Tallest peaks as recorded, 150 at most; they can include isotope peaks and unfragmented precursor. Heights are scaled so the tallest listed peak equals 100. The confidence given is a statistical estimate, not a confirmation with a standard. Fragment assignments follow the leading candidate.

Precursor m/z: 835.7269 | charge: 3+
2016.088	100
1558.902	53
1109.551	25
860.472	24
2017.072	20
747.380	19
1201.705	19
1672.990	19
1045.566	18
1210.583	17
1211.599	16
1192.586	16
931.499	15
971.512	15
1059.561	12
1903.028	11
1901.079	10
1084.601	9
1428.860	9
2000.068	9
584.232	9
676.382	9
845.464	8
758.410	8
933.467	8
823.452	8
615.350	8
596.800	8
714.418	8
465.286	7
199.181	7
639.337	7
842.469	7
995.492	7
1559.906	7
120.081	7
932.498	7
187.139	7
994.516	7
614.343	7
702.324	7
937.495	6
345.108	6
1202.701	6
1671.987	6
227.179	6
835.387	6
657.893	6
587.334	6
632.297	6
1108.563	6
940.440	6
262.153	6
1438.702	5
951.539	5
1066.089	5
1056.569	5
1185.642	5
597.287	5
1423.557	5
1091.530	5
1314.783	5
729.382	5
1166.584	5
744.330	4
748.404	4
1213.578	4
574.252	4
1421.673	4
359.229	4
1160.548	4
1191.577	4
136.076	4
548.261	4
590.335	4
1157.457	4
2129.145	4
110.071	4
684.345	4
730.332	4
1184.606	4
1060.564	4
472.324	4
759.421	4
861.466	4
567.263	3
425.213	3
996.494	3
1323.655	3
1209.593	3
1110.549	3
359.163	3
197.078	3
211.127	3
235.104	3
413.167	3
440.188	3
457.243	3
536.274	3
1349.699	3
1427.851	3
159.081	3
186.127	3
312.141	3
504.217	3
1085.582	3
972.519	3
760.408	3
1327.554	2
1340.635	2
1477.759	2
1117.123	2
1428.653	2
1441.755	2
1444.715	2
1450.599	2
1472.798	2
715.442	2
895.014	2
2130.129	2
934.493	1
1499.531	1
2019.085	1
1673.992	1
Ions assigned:
y4 472.32
y6 +C(cam)D 747.38
y7 +L 860.47
y8 +A 931.50
y9 +Q 1059.56
b2 +FS 235.10
b5 +YGE 584.23
y6-H2O 729.38
y7-H2O 842.47
y8-H2O++ 457.24
b12-H2O 1327.55
immonium F 120.08
immonium Y 136.08
y8 iso1 932.50
y9 iso1 1060.56
Putative peptide: FSYGEPM(ox)TVESTTQALC(cam)DLALR
Probability correct: 0.90
Other contenders: none
PTMs: oxidation on M7 and carbamidomethylation on C17
Theoretical neutral mass: 2504.1563 Da
Explained intensity: 14%
Bond coverage: 7 of 21
Protein: Proteasome subunit alpha type (E5676_scaffold302G00380, A0A5A7TPN9)
Position in protein: 101-122
Organism: Cucumis melo
Measured neutral mass: 2504.159 Da
Order not shown by the fragments: F1-S2, Y3-E5, P6-T13, C17-D18, L19-R22

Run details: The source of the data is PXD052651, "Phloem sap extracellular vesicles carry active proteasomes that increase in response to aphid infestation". Source species: Cucumis melo var. momordica. Experimental condition: material: phloem sap extracellular vesicles. Digestion protease: trypsin. The mass spectrometer used for acquisition was TripleTOF 5600.